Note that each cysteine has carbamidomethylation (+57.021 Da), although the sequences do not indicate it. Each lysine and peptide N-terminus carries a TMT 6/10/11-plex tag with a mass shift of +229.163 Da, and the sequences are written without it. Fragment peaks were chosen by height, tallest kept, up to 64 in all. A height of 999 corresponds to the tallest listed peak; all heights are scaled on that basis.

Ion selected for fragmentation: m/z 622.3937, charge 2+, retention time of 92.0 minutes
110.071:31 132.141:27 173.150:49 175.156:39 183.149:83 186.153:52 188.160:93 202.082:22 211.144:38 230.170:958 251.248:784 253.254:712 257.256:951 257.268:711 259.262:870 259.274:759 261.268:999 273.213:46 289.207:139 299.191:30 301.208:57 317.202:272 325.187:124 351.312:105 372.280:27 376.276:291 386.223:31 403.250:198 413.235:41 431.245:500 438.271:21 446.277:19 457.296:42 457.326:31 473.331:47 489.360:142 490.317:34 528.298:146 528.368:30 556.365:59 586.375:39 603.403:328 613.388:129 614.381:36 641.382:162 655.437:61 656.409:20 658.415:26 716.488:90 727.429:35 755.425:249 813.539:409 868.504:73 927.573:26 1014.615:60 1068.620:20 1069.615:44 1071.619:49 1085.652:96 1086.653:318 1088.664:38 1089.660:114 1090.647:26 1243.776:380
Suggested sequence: SNPINLK
Confidence: 99%
Calculated mass: 1242.7702 Da
Share of listed intensity explained: 38%
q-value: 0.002
Protein match: Proprotein convertase subtilisin/kexin type 5 (MGAL_10B076407, A0A8B6DSJ3)
Organism: Mytilus galloprovincialis
Stretches of unproven order: none
Annotation:
- 376.276: y1
- 489.360: y2
- 603.403: y3
- 716.488: y4
- 813.539: y5
- 317.202: b1
- 431.245: b2
- 528.298: b3
- 641.382: b4
- 755.425: b5
- 868.504: b6
- 586.375: y3-NH3
- 413.235: b2-H2O
- 289.207: a1
- 403.250: a2
- 727.429: a5
- 613.388: precursor-H2O 2+
- 1243.776: precursor
- 325.187: internal-NPI
- 438.271: internal-PINL
- 230.170: tag ion

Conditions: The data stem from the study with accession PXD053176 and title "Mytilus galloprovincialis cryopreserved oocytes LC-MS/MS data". The biological material was derived from Mytilus galloprovincialis. Sample details: material: oocytes; multiplexed conditions: seawater control, DMSO 1.5 M, ethylene glycol 1.5 M, each cryoprotectant with flash freezing or monitored slow freezing; fraction: 6. Cleaved with trypsin. The instrument in this experiment was LTQ Orbitrap Elite.